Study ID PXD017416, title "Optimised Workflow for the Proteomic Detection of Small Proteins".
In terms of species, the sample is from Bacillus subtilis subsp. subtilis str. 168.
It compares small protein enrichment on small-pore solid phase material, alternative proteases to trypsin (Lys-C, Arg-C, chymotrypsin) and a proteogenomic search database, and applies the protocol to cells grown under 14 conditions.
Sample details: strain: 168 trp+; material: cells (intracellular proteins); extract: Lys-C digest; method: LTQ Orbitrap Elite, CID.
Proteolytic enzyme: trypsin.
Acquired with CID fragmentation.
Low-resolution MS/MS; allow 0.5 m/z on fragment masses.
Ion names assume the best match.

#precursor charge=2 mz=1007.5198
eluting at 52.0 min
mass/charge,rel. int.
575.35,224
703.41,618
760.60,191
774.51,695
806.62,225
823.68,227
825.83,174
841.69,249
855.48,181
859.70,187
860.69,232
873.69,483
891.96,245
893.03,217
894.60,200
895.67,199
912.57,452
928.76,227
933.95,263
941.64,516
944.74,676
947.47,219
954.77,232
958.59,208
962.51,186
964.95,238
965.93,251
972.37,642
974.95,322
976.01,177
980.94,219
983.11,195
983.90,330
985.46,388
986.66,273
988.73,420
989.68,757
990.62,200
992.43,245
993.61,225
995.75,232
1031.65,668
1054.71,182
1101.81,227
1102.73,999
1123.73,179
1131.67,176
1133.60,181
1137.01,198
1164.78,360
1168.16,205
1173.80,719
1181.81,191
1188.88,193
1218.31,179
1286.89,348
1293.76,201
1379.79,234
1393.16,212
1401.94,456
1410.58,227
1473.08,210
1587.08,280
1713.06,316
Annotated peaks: 575.35 (y5+); 703.41 (y7+ +GA); 774.51 (y8+ +A); 873.69 (y9+ +V); 944.74 (y10+ +A); 1031.65 (y11+ +S); 1102.73 (y12+ +A); 1173.80 (y13+ +A); 1286.89 (y14+ +L); 1401.94 (y15+ +D); 1473.08 (y16+ +A); 1587.08 (y17+ +N); 841.69 (b8+); 912.57 (b9+ +A); 983.90 (b10+ +A); 823.68 (b8-H2O+); 894.60 (b9-H2O+); 1123.73 (b12-H2O+); 1293.76 (b14-H2O+)
Top hit: TLNVNADLAASAVAGALEADK
Confidence in the match: strong, 90%
PTMs: none
Chemical formula: C85H144N24O32
Precursor mass error: -6.4 ppm
Share of listed intensity explained: 42%
Observed mass: 2013.025 Da
Order not shown by the fragments: T1-V4, G15-A16, L17-K21